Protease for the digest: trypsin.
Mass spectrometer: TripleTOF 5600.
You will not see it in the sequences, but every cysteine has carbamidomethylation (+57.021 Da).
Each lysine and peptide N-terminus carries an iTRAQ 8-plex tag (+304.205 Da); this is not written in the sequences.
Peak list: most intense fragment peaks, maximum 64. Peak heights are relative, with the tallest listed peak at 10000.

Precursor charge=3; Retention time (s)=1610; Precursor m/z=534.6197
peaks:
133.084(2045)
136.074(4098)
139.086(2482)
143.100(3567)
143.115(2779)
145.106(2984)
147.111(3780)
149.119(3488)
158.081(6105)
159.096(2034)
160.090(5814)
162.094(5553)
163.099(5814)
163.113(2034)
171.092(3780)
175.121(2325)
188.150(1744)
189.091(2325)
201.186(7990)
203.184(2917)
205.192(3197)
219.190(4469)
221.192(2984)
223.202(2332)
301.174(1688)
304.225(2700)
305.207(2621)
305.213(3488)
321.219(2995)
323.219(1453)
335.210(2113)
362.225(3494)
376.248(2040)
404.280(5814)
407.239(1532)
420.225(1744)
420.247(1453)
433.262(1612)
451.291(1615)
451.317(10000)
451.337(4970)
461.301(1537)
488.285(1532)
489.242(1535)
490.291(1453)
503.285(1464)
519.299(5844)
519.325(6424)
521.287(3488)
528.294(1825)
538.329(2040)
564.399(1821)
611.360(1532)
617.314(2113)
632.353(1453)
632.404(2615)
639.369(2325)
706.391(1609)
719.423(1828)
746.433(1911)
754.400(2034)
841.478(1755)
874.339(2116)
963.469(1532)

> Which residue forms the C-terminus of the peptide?
K, that is, lysine.

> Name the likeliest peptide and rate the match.
VDISEDGMK [99%]

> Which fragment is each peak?
m/z 305.213: whole tag
m/z 404.280: b1
m/z 451.317: y1
m/z 519.299: b2
m/z 632.404: b3
m/z 639.369: y3
m/z 719.423: b4
m/z 754.400: y4

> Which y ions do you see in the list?
y1, y3 and y4.